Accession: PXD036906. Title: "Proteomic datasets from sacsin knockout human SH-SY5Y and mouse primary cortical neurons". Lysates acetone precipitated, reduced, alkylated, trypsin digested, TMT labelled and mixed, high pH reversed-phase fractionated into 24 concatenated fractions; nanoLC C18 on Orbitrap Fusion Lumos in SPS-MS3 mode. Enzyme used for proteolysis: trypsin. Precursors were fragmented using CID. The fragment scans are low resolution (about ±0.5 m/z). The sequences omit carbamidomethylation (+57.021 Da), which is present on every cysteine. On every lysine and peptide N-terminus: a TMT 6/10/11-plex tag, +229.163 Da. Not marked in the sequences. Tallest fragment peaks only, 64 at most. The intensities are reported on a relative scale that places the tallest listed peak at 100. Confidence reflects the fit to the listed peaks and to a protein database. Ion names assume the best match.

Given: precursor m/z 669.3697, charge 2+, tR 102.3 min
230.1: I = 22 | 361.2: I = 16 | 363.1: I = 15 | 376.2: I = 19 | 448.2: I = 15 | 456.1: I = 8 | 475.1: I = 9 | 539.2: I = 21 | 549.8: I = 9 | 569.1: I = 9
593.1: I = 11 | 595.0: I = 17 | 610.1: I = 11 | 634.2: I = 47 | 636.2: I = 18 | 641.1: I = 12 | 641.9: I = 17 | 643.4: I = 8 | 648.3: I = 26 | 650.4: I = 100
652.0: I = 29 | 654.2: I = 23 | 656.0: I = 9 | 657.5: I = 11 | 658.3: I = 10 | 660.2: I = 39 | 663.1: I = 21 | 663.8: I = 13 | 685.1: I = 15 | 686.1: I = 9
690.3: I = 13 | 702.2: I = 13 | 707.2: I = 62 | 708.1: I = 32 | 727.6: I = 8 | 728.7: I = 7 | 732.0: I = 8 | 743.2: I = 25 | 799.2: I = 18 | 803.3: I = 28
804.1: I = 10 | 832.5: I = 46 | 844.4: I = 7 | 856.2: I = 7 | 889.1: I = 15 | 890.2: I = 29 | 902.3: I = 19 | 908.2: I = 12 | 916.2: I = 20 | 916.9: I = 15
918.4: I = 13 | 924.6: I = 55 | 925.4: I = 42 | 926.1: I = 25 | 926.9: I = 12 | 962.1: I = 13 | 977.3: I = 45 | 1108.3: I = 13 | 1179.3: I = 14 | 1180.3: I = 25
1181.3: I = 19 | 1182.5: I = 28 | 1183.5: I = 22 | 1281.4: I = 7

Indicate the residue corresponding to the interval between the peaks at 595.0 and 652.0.
Gap 57.0: glycine (G), residue mass 57.0.

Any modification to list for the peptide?
Modifications to report: none.

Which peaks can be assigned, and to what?
- 376.2: y1
- 539.2: y2
- 743.2: y4
- 890.2: y5
- 977.3: y6
- 361.2: b1
- 448.2: b2
- 595.0: b3
- 652.0: b4
- 799.2: b5
- 962.1: b6
- 634.2: b4-H2O
- 660.2: prec-H2O(2+)

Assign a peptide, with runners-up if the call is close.
MSFGFYK
Certainty: 99%
Other possibilities: none

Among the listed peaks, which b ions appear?
b1, b2, b3, b4, b5 and b6.

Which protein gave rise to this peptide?
Uncharacterized protein KIAA0930 homolog (Q3UE31), residues 231 to 237 (other genes whose proteins hold it: 2).

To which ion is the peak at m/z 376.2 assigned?
The annotation at m/z 376.2 is y1, which stands for the last residue (K), charge 1+.

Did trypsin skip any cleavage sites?
None.